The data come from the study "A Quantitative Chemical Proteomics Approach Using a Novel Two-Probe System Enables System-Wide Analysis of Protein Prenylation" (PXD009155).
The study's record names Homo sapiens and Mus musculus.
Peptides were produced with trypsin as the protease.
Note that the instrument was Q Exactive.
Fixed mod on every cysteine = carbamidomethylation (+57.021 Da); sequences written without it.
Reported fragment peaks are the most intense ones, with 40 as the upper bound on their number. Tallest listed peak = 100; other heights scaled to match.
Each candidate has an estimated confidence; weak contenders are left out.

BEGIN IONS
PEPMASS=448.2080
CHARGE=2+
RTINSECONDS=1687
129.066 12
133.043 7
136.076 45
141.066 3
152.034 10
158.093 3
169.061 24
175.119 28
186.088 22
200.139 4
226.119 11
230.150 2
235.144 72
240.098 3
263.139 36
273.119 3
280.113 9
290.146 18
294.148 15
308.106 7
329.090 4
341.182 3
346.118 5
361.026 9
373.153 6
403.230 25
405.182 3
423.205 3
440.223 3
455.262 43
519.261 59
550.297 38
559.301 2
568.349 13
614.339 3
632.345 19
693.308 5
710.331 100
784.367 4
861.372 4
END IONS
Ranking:
1) ANCEFVR [moderate, 65%]
2) another sequence or form [very weak, 35%]
Peak labels:
175.119 y1+
550.297 y4+
710.331 y5+
186.088 b2+
346.118 b3+
693.308 y5-NH3+
169.061 b2-NH3+
329.090 b3-NH3+
158.093 a2+
133.043 C(cam) immonium